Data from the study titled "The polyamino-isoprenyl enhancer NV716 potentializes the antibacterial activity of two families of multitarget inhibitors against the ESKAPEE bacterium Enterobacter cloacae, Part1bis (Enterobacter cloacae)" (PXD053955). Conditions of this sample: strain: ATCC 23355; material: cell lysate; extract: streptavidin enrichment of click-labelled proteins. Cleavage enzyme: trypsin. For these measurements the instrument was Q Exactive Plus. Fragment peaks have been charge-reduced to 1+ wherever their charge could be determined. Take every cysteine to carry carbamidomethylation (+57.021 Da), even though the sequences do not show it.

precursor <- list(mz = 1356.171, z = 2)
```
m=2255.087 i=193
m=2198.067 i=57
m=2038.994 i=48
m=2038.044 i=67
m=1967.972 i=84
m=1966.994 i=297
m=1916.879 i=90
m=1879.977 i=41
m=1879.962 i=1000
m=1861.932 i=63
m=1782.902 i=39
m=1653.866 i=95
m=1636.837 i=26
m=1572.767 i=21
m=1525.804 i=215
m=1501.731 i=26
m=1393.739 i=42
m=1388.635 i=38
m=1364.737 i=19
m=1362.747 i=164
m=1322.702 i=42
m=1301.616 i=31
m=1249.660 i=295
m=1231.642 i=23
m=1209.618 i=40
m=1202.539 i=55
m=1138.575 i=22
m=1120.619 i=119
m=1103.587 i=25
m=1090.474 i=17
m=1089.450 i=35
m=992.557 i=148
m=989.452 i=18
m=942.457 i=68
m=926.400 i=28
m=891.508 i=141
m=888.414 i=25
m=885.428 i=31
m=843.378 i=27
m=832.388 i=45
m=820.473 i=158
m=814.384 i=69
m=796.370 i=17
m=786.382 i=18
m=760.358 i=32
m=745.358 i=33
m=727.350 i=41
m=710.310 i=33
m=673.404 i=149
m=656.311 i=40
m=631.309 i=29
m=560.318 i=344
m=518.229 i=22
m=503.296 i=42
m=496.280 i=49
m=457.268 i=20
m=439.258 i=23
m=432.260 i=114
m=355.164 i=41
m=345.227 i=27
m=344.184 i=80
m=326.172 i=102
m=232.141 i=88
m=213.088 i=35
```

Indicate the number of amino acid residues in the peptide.
Length: 25 residues.

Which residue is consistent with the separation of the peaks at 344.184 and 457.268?
Here the gap is 113.084, a match for leucine or isoleucine (L/I) with its residue mass of 113.084.

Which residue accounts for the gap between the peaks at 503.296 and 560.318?
The peaks are 57.022 apart, matching glycine (G) with residue mass 57.021.

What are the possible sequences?
1. ETLLGCASPEQYIEQTAFLGASIGR (prob. 0.99)

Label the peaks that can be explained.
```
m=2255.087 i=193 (y21)
m=2198.067 i=57 (y20)
m=2038.994 i=48 (?)
m=2038.044 i=67 (y19)
m=1967.972 i=84 (?)
m=1966.994 i=297 (y18)
m=1916.879 i=90 (?)
m=1879.977 i=41 (?)
m=1879.962 i=1000 (y17)
m=1861.932 i=63 (?)
m=1782.902 i=39 (y16)
m=1653.866 i=95 (y15)
m=1636.837 i=26 (y15-NH3)
m=1572.767 i=21 (?)
m=1525.804 i=215 (y14)
m=1501.731 i=26 (?)
m=1393.739 i=42 (?)
m=1388.635 i=38 (?)
m=1364.737 i=19 (?)
m=1362.747 i=164 (y13)
m=1322.702 i=42 (?)
m=1301.616 i=31 (?)
m=1249.660 i=295 (y12)
m=1231.642 i=23 (y12-H2O)
m=1209.618 i=40 (?)
m=1202.539 i=55 (?)
m=1138.575 i=22 (?)
m=1120.619 i=119 (y11)
m=1103.587 i=25 (y11-NH3)
m=1090.474 i=17 (?)
m=1089.450 i=35 (?)
m=992.557 i=148 (y10)
m=989.452 i=18 (?)
m=942.457 i=68 (?)
m=926.400 i=28 (?)
m=891.508 i=141 (y9)
m=888.414 i=25 (?)
m=885.428 i=31 (?)
m=843.378 i=27 (?)
m=832.388 i=45 (b8)
m=820.473 i=158 (y8)
m=814.384 i=69 (b8-H2O)
m=796.370 i=17 (?)
m=786.382 i=18 (?)
m=760.358 i=32 (internal-PEQYIE)
m=745.358 i=33 (b7)
m=727.350 i=41 (b7-H2O)
m=710.310 i=33 (?)
m=673.404 i=149 (y7)
m=656.311 i=40 (b6-H2O)
m=631.309 i=29 (internal-PEQYI)
m=560.318 i=344 (y6)
m=518.229 i=22 (internal-PEQY)
m=503.296 i=42 (y5)
m=496.280 i=49 (b5-H2O)
m=457.268 i=20 (b4)
m=439.258 i=23 (b4-H2O)
m=432.260 i=114 (y4)
m=355.164 i=41 (internal-PEQ)
m=345.227 i=27 (y3)
m=344.184 i=80 (b3)
m=326.172 i=102 (b3-H2O)
m=232.141 i=88 (y2)
m=213.088 i=35 (b2-H2O)
```

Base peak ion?
m/z 1879.962 is y17: the last 17 residues (PEQYIEQTAFLGASIGR), charge 1+.

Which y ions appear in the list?
y2, y3, y4, y5, y6, y7, y8, y9, y10, y11, y12, y13, y14, y15, y16, y17, y18, y19, y20 and y21.

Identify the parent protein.
Aldose 1-epimerase (TUM16652_25280, A0ABD0BVD7), residues 51 to 75; number of other genes with the same peptide: 1.

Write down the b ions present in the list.
b3, b4, b7 and b8.